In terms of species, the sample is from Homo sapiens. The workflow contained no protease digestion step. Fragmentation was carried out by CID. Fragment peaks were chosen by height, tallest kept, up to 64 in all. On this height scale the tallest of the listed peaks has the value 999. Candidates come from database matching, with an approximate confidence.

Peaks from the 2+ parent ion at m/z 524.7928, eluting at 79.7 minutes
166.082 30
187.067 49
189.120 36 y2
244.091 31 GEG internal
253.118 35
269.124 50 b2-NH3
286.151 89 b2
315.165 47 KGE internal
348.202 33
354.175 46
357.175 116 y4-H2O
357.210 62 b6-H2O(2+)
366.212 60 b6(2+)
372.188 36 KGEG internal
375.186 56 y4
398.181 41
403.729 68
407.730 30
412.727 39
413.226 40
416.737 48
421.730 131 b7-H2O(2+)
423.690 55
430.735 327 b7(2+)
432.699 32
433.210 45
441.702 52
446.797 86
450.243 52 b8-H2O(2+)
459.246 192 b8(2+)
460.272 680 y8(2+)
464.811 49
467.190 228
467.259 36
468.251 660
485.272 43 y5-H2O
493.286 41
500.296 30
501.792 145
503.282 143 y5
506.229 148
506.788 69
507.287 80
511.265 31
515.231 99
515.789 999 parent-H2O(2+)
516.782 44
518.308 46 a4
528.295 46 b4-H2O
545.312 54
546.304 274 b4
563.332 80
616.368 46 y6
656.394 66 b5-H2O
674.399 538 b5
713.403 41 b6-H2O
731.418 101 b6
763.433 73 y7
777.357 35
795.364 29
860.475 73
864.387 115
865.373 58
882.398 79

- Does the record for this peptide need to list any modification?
  Modifications to report: none.

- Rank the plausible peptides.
  ERFLKGEGL (confidence 99%)

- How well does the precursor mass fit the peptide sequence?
  That is an error of -0.2 ppm, since the calculated m/z is 524.7929.

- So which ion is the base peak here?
  That's parent-H2O(2+) at m/z 515.789, in other words the whole peptide after loss of water.